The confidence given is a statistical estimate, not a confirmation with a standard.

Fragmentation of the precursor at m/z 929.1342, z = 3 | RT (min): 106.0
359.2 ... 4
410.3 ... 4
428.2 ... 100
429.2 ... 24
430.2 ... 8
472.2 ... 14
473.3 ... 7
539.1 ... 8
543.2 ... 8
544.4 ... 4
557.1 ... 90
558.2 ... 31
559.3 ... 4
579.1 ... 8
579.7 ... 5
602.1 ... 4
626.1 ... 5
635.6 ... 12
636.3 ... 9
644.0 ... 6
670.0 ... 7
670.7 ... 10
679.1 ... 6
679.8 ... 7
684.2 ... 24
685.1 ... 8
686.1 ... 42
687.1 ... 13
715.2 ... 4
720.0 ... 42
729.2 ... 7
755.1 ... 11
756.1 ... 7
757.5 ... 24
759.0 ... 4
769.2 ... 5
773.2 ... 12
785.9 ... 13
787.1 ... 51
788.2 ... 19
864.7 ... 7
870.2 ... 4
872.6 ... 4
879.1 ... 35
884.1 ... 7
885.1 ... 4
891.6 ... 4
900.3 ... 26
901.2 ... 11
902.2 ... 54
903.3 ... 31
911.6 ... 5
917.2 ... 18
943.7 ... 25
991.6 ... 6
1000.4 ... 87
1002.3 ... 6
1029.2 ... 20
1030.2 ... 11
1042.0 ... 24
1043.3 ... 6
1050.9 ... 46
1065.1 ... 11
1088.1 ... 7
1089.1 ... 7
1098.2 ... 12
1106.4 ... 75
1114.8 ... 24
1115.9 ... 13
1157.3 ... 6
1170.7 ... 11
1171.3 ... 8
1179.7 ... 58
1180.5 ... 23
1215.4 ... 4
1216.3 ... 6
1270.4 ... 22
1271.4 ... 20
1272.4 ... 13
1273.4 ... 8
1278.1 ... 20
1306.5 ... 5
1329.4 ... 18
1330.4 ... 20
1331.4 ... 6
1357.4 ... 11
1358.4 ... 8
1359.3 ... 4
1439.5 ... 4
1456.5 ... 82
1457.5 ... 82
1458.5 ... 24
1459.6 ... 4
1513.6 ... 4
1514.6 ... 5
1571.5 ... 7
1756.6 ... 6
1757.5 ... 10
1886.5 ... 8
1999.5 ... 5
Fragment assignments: 428.2 (y_4); 557.1 (y_5); 1000.4 (b_16++); 1456.5 (b_11); 1457.5 (b_11 M+1); 1179.7 (b_19++); 787.1 (y_7); 1050.9 (b_17++); 720.0 (b_11-H2O++); 686.1 (y_6); 879.1 (b_14++); 558.2 (y_5 M+1); 900.3 (y_8); 943.7 (b_15++); 1114.8 (b_18++); 684.2 (b_4); 429.2 (y_4 M+1); 757.5 (b_12++); 1270.4 (b_9); 1278.1 (b_21++); 1271.4 (b_9 M+1); 1029.2 (y_9); 788.2 (y_7 M+1); 1329.4 (y_12); 472.2 (b_2); 785.9 (b_13++); 687.1 (y_6 M+1); 1170.7 (b_19-H2O++); 1030.2 (y_9 M+1); 1357.4 (b_10); 901.2 (y_8 M+1); 539.1 (y_5-H2O); 685.1 (b_4 M+1); 1358.4 (b_10 M+1); 1756.6 (b_14); 769.2 (y_7-H2O); 359.2 (b_1); 872.6 (y_16++); 1513.6 (b_12); 1215.4 (y_10); 1439.5 (b_11-NH3)
Best candidate: [TMT6plex]-ELPDPFNDLSVGGWEITEEPVGR (prob. 0.99)
Monoisotopic mass: 2784.3809 Da | Precursor mass error: -0.1 ppm | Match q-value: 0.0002 | Protein's organism: Mus musculus | Neutral mass: 2784.381 Da

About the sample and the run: The sample was prepared from Mus musculus. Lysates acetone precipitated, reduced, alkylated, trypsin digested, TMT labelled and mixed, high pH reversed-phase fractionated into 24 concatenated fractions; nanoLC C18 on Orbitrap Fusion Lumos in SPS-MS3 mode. Digest: trypsin. Dissociation method: CID. MS2 resolution: low (0.5 m/z tolerance).